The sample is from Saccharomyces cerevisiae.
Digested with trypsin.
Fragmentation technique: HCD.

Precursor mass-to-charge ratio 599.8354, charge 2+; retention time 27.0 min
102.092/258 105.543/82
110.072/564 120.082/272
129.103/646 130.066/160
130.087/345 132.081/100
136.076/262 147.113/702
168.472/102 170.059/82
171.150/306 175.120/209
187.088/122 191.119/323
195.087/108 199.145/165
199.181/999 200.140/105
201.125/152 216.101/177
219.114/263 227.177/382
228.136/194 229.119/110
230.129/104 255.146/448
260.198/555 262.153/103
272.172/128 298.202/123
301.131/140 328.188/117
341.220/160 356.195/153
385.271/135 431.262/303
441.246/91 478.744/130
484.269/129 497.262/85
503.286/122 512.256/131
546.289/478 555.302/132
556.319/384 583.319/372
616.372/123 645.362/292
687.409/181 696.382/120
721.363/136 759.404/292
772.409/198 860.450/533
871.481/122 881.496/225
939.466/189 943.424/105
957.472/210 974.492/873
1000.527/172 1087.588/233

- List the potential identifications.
  AFVGHAIAGDIK, probability 0.99

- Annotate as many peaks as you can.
  110.072 -> imm H, 120.082 -> imm F, 129.103 -> y1-H2O, 130.087 -> y1-NH3, 147.113 -> y1, 191.119 -> a2, 219.114 -> b2, 260.198 -> y2, 441.246 -> y9++, 484.269 -> a5, 503.286 -> y5, 512.256 -> b5, 555.302 -> y11-H2O++, 616.372 -> y6, 687.409 -> y7, 696.382 -> b7, 881.496 -> y9, 939.466 -> b10